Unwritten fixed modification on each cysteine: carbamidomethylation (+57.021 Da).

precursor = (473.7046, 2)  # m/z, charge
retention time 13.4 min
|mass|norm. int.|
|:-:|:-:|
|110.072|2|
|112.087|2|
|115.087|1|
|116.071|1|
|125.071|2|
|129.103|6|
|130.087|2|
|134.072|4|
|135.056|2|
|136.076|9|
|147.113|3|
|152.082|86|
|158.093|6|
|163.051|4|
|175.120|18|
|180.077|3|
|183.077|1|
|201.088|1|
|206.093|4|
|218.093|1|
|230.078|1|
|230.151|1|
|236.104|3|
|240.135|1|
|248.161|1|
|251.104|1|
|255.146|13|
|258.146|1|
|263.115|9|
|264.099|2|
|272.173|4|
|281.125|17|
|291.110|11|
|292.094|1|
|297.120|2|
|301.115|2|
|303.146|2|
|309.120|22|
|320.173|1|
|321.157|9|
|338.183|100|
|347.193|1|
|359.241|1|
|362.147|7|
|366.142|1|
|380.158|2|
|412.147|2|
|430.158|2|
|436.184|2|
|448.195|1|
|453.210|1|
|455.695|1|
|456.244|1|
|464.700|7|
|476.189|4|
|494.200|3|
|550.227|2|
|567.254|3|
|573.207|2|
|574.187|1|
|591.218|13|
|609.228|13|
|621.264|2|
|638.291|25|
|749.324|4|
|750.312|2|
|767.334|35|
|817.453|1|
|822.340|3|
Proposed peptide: (+42.01)-HEANDYR
Assignment confidence: almost certain
Other possibilities: none
Modified residues: acetylation on the N-terminus
Calculated monoisotopic mass: 945.3941 Da
Mass error: +0.6 ppm
Bonds covered: 6 of 6
Organism: Homo sapiens
Stretches of unproven order: none
Peak labels: 110.072 imm H, 112.087 imm R-NH3, 136.076 imm Y, 152.082 a1, 158.093 y1-NH3, 175.120 y1, 180.077 b1, 183.077 internal EA-H2O, 201.088 internal EA, 230.078 internal ND, 281.125 a2, 291.110 b2-H2O, 301.115 internal AND, 309.120 b2, 320.173 y2-H2O, 321.157 y2-NH3, 338.183 y2, 362.147 b3-H2O, 380.158 b3, 430.158 internal EAND, 436.184 y3-NH3, 453.210 y3, 464.700 precursor-H2O²⁺, 476.189 b4-H2O, 494.200 b4, 550.227 y4-NH3, 567.254 y4, 591.218 b5-H2O, 609.228 b5, 621.264 y5-NH3, 638.291 y5, 749.324 y6-H2O, 750.312 y6-NH3, 767.334 y6

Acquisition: Taxonomy: Homo sapiens. Sample details: clinical group: histologically normal; time: adult; material: spinal cord; extract: SDS-PAGE gel protein fractionation; method: gel fractionation, LTQ Orbitrap Elite; fraction: 14. Protein digestion was performed with trypsin. Fragmentation was done with HCD.